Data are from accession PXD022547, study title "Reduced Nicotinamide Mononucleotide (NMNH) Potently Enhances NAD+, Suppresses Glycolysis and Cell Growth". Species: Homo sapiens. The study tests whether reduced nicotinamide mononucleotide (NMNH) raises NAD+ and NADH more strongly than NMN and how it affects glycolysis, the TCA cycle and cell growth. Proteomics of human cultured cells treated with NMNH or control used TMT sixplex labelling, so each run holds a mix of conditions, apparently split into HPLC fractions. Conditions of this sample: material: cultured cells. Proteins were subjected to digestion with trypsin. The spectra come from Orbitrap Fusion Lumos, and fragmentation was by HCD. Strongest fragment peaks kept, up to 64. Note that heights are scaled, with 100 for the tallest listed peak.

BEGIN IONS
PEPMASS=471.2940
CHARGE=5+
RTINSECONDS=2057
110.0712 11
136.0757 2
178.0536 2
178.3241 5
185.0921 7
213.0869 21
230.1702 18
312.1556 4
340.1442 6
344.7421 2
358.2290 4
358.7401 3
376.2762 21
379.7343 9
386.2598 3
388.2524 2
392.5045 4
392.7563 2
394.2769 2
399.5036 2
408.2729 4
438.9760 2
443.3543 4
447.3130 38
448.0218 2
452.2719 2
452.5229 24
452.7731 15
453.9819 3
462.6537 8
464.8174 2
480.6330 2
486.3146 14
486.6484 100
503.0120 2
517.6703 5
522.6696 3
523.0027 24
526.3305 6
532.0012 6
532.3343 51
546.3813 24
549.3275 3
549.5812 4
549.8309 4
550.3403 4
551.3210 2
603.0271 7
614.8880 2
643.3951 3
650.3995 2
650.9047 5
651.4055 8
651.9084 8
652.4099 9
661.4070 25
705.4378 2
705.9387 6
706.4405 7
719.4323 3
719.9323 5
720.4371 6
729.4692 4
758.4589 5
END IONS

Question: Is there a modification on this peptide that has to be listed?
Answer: Yep: a TMT 6/10/11-plex tag on the N-terminus, a TMT 6/10/11-plex tag on K2, a TMT 6/10/11-plex tag on K6 and a TMT 6/10/11-plex tag on K13.

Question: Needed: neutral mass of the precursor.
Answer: 2351.434 Da, found by subtracting 1.00728 from the m/z and multiplying the difference by 5.

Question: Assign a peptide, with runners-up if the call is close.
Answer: (+229.16)-EK(+229.16)VLGK(+229.16)DHPDVAK(+229.16)
Match confidence: 99%

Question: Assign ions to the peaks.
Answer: 376.2762 y1, 447.3130 y2, 546.3813 y3, 661.4070 y4, 758.4589 y5, 379.7343 y5 2+, 358.7401 b2 2+, 408.2729 b3 2+, 464.8174 b4 2+, 729.4692 b7 2+, 486.6484 b7 3+, 532.3343 b8 3+, 603.0271 b10 3+, 643.3951 y4-H2O, 185.0921 int. PD-CO, 213.0869 int. PD, 312.1556 int. PDV, 110.0712 imm H, 230.1702 cleaved tag